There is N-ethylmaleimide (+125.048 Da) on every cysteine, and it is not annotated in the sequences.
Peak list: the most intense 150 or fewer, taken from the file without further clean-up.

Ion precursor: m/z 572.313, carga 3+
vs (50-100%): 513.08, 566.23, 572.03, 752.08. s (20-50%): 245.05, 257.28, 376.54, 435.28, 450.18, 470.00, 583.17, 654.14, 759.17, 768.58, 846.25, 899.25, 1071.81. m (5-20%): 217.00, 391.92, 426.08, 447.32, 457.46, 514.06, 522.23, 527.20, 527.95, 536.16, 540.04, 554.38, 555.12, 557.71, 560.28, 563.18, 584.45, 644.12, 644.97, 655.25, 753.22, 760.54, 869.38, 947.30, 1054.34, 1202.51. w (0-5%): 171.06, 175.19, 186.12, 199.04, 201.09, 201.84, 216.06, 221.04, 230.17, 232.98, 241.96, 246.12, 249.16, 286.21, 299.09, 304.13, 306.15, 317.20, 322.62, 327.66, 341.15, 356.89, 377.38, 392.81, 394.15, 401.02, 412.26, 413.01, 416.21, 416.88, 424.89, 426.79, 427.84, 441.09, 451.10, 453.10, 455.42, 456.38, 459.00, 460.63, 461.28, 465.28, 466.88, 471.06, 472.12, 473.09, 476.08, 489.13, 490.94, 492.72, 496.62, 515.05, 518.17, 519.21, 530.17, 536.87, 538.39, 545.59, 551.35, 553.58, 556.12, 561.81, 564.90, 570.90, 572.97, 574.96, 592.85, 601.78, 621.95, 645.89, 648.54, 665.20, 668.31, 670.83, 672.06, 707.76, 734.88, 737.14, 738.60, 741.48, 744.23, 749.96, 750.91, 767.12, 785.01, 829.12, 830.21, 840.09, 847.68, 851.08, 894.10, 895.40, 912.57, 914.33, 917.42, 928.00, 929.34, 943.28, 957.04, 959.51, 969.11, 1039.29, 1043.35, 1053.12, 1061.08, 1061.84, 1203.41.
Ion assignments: [(513.08, "y5"), (644.12, "y6 +M"), (759.17, "y7 +D"), (846.25, "y8 +S"), (947.30, "y9 +T"), (583.17, "b5"), (654.14, "b6 +A"), (869.38, "b8 +NT"), (435.28, "b8++"), (1202.51, "b11 +SDM"), (522.23, "y10-H2O++"), (557.71, "y11-H2O++"), (426.08, "b8-H2O++"), (1054.34, "b10-NH3"), (527.20, "b10-H2O++"), (555.12, "a5"), (566.23, "parent-H2O+++"), (514.06, "y5 isotope"), (644.97, "y6 isotope"), (655.25, "b6 isotope"), (1203.41, "b11 isotope")]
Match: RTVLIANTSDMPVAAR
Probability: 99%
Mods: none
Share of listed intensity explained: 35%
Backbone bonds with an ion: 7 of 15
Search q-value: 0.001
Neutral mass: 1713.917 Da
Cleavage: one end was not made by the enzyme

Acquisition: Proteins were proteolysed with trypsin. Precursors were fragmented using HCD; instrument: Orbitrap Fusion Lumos. Expect fragment mass errors of up to 0.5 m/z.